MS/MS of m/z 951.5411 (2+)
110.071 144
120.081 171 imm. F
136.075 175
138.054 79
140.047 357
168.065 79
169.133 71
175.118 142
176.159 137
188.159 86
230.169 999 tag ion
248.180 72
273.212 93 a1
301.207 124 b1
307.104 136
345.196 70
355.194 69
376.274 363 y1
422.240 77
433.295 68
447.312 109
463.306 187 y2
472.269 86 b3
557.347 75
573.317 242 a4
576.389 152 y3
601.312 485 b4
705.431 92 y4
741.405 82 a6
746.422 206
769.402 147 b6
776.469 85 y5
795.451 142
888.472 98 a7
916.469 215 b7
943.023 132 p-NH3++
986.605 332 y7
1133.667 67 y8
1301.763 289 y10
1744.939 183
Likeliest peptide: (+229.16)-ANGEPAFPLAELSK(+229.16) (prob. 0.99)
Formula: C81[13C]8H142N18[15N]2O25
Calculated mass: 1901.0664 Da
Precursor error: +0.7 ppm
Explained intensity: 64%
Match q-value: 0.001
Protein match: ubiquitinyl hydrolase 1 (NEMVEDRAFT_v1g172156, A7SMM5)
Measured neutral mass: 1901.068 Da
Specificity: one end was not made by the enzyme
Residues the ladder does not order: N2-G3, P5-A6, P8-L9

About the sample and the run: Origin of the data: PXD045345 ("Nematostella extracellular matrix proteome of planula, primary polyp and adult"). The origin of the sample is Nematostella vectensis. The sample: material: decellularized mesoglea (extracellular matrix). Proteolysis was carried out with trypsin. Run on Q Exactive.